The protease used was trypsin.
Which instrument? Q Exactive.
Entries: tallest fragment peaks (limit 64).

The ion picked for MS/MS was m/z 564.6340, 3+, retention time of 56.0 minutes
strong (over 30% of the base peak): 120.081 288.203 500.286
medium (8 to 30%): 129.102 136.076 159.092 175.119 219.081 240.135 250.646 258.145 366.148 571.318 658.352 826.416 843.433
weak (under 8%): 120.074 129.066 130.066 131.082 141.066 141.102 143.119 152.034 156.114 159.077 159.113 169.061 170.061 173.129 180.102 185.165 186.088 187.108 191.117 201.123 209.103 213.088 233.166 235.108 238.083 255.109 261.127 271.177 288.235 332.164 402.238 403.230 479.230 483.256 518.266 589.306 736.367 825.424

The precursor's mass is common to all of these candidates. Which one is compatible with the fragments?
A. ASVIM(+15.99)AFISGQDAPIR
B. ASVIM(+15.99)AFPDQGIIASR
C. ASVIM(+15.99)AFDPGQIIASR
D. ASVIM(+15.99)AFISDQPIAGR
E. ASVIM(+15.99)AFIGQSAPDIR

Which one? E, ASVIM(+15.99)AFIGQSAPDIR. Matched fragment ions of the b and y series: 9 for A, 6 for B, 6 for C, 7 for D and 13 for E.

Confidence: very strong
Assignments: Imm-F 120.081 | a2 131.082 | b2-H2O 141.066 | b2 159.077 | int SV-CO 159.113 | y1 175.119 | int GQ 186.088 | int SV 187.108 | int PD 213.088 | int M(+15.99)A 219.081 | b3-H2O 240.135 | y4²⁺ 250.646 | b3 258.145 | int IM(+15.99) 261.127 | y2-NH3 271.177 | y2 288.203 | int IM(+15.99)A 332.164 | int M(+15.99)AF 366.148 | y3 403.230 | int IM(+15.99)AF 479.230 | y4-NH3 483.256 | y4 500.286 | b5 518.266 | y5 571.318 | b6 589.306 | y6 658.352 | b7 736.367 | y8-H2O 825.424 | y8-NH3 826.416 | y8 843.433